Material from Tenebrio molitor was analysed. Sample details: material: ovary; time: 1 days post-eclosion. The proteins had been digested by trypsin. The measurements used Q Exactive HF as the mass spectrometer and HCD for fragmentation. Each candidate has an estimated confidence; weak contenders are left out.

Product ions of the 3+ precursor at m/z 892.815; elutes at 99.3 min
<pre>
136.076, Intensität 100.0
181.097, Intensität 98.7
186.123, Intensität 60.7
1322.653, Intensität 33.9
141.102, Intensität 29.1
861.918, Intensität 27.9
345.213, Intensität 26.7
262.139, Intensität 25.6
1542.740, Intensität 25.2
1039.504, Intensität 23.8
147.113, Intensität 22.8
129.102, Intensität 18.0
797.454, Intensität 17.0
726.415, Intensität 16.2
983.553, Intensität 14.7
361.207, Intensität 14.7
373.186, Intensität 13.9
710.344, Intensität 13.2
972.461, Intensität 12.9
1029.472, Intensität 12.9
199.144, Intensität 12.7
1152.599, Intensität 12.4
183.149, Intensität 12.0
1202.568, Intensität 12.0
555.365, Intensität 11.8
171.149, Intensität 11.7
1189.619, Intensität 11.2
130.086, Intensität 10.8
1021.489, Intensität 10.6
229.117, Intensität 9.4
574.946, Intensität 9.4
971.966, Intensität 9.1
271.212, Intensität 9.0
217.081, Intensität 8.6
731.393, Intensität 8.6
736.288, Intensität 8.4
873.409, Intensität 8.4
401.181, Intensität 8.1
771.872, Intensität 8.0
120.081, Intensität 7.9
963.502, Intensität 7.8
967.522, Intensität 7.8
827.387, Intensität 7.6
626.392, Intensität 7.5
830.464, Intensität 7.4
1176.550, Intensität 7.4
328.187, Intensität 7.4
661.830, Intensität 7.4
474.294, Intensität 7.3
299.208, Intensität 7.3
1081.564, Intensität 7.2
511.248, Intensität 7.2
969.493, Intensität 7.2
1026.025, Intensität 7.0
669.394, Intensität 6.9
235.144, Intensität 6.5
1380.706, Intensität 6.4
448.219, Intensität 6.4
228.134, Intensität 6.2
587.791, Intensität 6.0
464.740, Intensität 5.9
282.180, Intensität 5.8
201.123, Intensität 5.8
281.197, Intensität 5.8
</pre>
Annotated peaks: 147.113 [y1 +K], 262.139 [y2 +D], 361.207 [y3 +V], 474.294 [y4 +I], 731.393 [y6 +QE], 830.464 [y7 +V], 967.522 [y8 +H], 1081.564 [y9 +N], 1152.599 [y10 +A], 969.493 [y17²⁺], 1026.025 [y18²⁺ +L], 1189.619 [y21²⁺ +VEV], 186.123 [b1 +[Carbamidomethyl]-K], 299.208 [b2 +I], 626.392 [b5 +VEV], 129.102 [y1-H2O], 130.086 [y1-NH3], 281.197 [b2-H2O], 282.180 [b2-NH3], 141.102 [b2-H2O²⁺], 271.212 [a2], 328.187 [internal VEV]
Putative IDs:
1. [Carbamidomethyl]-KIVEVLNTNTQNLANHVQEIVDK [80%]
2. K[Carbamidomethyl]IVEVLNTNTQNLANHVQEIVDK [5%]
These differ only in where the modification sits.
Observed mass: 2675.423 Da